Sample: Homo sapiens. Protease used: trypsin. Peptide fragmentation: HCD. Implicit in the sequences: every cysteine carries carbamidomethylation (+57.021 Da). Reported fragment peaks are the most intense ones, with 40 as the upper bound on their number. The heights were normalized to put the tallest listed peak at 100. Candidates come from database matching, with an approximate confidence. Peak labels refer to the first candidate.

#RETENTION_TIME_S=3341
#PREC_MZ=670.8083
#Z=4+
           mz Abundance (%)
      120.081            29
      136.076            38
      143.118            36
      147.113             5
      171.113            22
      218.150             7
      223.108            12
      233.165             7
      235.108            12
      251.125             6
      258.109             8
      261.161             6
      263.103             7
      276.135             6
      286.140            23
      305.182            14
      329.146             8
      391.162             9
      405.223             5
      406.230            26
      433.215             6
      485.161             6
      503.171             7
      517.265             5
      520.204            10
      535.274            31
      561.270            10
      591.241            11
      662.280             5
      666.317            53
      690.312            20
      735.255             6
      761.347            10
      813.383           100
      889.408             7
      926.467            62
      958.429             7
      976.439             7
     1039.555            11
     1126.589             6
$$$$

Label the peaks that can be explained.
{"120.081": "immonium F", "136.076": "immonium Y", "143.118": "a2", "147.113": "y1", "171.113": "b2", "218.150": "y2", "233.165": "internal LF-CO", "235.108": "internal YA", "258.109": "internal QE", "261.161": "internal LF", "263.103": "internal DF", "276.135": "internal FQ", "286.140": "b3", "305.182": "y3", "329.146": "internal QEA", "391.162": "internal DFQ", "406.230": "y4", "517.265": "y5-H2O", "520.204": "internal DFQE", "535.274": "y5", "561.270": "b5", "666.317": "y6", "690.312": "b6", "761.347": "b7", "813.383": "y7", "889.408": "b8", "926.467": "y8", "958.429": "b9-H2O", "976.439": "b9", "1039.555": "y9", "1126.589": "y10"}

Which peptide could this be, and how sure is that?
#1 AVDFQEAQSYADDNSLLFMETSAK, probability 0.99

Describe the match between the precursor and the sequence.
The computed m/z is 670.8075; the error is therefore +1.1 ppm.

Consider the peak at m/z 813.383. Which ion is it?
mz=813.383; ion=y7; description=the last 7 residues (FMETSAK), charge 1+

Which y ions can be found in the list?
y1, y2, y3, y4, y5, y6, y7, y8, y9 and y10.

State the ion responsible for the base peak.
m/z 813.383 is identified as y7, representing the last 7 residues (FMETSAK), charge 1+.